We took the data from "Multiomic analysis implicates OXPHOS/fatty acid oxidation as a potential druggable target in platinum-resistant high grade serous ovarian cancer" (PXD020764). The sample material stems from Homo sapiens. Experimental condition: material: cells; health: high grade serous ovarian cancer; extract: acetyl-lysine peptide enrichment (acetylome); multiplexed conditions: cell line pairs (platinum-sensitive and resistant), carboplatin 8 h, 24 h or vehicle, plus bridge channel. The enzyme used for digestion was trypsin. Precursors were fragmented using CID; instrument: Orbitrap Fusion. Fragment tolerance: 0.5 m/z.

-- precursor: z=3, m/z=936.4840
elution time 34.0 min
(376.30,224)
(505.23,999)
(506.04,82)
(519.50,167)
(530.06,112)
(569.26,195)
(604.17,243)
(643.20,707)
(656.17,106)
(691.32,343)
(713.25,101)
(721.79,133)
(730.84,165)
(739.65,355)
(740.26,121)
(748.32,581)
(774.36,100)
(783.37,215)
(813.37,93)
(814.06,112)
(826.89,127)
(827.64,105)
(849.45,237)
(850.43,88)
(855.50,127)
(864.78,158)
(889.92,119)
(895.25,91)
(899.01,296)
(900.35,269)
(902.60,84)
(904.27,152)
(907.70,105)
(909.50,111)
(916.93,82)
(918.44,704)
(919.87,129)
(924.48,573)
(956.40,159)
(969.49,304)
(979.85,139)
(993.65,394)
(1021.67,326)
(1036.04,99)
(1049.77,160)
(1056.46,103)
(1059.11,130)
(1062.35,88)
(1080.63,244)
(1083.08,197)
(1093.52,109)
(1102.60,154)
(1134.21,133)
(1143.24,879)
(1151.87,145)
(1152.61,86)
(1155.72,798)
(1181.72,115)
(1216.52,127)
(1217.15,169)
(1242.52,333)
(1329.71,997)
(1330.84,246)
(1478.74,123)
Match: [+229.1629]-NEK[+42.0106]PTQSVSSPEATSGSTGSVEK[+229.1629]
Probability correct: 99%
Modifications: a TMT 6/10/11-plex tag on the N-terminus, acetylation on K3 and a TMT 6/10/11-plex tag on K23 | Elemental formula: C111[13C]8H197N29[15N]2O46 | Mass error: +2.3 ppm | Matched intensity: 69% | Bond coverage: 15 of 22 | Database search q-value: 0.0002 | Organism: Homo sapiens | Order taken from the database: N1-K3, P4-Q6, P11-A13, G16-S17
Marked peaks: [(376.30, "y1"), (505.23, "y2"), (506.04, "y2 isotope"), (604.17, "y3"), (643.20, "b3"), (691.32, "y4 or y12^2"), (739.65, "y13^2"), (748.32, "y5"), (783.37, "y14^2"), (814.06, "b13^2"), (826.89, "y15^2"), (849.45, "y6"), (850.43, "y6 isotope"), (855.50, "b14-18^2"), (864.78, "b14^2"), (899.01, "b15-18^2"), (919.87, "y17^2"), (969.49, "b6"), (979.85, "b17^2"), (993.65, "y8"), (1021.67, "b18-18^2"), (1056.46, "b7"), (1059.11, "b19^2"), (1080.63, "y9"), (1083.08, "y20^2"), (1093.52, "b20-18^2"), (1102.60, "b20^2"), (1143.24, "b21-18^2"), (1155.72, "b8"), (1181.72, "y10"), (1216.52, "b22^2"), (1242.52, "b9"), (1329.71, "b10"), (1330.84, "b10 isotope"), (1478.74, "y13")]